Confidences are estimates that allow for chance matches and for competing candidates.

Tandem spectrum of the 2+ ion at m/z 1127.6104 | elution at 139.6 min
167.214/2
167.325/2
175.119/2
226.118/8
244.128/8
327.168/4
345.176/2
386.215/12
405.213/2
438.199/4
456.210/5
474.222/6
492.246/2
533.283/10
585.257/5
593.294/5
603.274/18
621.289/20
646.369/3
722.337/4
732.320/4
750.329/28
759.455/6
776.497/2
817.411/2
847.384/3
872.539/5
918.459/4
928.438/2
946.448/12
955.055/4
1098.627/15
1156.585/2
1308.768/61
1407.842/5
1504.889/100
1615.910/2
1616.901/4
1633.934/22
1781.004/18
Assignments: 175.12 y1+, 244.13 internal DK, 327.17 internal TDK-H2O, 345.18 internal TDK, 386.22 y3+, 405.21 internal KFE, 456.21 b4-H2O+, 474.22 b4+, 492.25 internal TDKF, 533.28 y4+, 593.29 a5+, 603.27 b5-H2O+, 621.29 b5+, 646.37 y5+, 722.34 a6+, 732.32 b6-H2O+, 750.33 b6+, 759.46 y6+, 847.38 b7+, 872.54 y7+, 918.46 a8+, 928.44 b8-H2O+, 946.45 b8+, 955.06 y16++, 1098.63 y9+, 1156.59 b10+, 1308.77 y11+, 1407.84 y12+, 1504.89 y13+, 1615.91 y14-H2O+, 1616.90 y14-NH3+, 1633.93 y14+, 1781.00 y15+
First choice: [Acetyl]-STDKFEPVPLPEILIFPNR (almost certain)
Theoretical neutral mass: 2253.2045 Da; Intensity explained: 95%; Bond coverage: 13 of 18; Protein: McrD (methyl-coenzyme M reductase operon protein D) (mcrD, A0AAT8XUI9); Order not shown by the fragments: S1-D3, P9-L10, P11-E12, P17-N18

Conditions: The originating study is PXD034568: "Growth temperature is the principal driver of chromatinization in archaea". The sample: organism: Methanomassiliicoccus luminyensis; strain: DSM 25720; material: cells; extract: whole cell extract; time: 10 days growth. The protease used was trypsin. Instrument = Q Exactive; fragmentation = HCD.